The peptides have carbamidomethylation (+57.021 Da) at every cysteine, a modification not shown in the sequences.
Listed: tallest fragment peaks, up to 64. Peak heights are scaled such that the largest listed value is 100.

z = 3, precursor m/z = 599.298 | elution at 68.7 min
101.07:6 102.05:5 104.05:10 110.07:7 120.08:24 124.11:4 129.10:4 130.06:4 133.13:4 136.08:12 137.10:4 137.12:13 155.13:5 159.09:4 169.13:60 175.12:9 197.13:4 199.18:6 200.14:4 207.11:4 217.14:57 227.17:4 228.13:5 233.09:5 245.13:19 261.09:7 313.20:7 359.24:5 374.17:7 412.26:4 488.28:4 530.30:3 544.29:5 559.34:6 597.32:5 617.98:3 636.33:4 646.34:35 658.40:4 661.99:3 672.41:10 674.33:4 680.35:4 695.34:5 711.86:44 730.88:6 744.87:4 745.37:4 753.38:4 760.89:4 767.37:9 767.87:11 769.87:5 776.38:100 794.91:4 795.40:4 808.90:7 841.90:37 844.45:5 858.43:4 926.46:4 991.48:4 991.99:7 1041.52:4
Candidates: {"LMEMGFSRGDALEALR": "near certain"}
Mods: none
Calculated monoisotopic mass: 1794.8757 Da
Explained intensity: 60%
From protein: Ubiquitin-associated domain-containing protein 2 (UBAC2, Q8NBM4)
Species: Homo sapiens
Neutral mass: 1794.872 Da
Order taken from the database: G5-F6, S7-R8, G9-D10, A11-L12, A14-L15
Peak labels: y14++ = 776.38; a2+ = 217.14; y13++ = 711.86; y15++ = 841.90; y12++ = 646.34; imm F = 120.08; b2+ = 245.13; y14-NH3++ = 767.87; imm M = 104.05; y6+ = 672.41; y14-H2O++ = 767.37; y1+ = 175.12; int ME = 261.09; b3+ = 374.17; int ME-CO = 233.09; y3+ = 359.24; y10++ = 544.29; imm E = 102.05; y8+ = 844.45; y4+ = 488.28

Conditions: The material is from Homo sapiens. Experimental condition: extract: whole proteome; method: triplex SILAC (light/medium/heavy), basic reversed-phase fractionation, Q Exactive; silac mix: light lenalidomide 1 uM, medium lenalidomide 10 uM, heavy DMSO; fraction: 16. The enzyme used for digestion was trypsin. How were the ions fragmented? By HCD.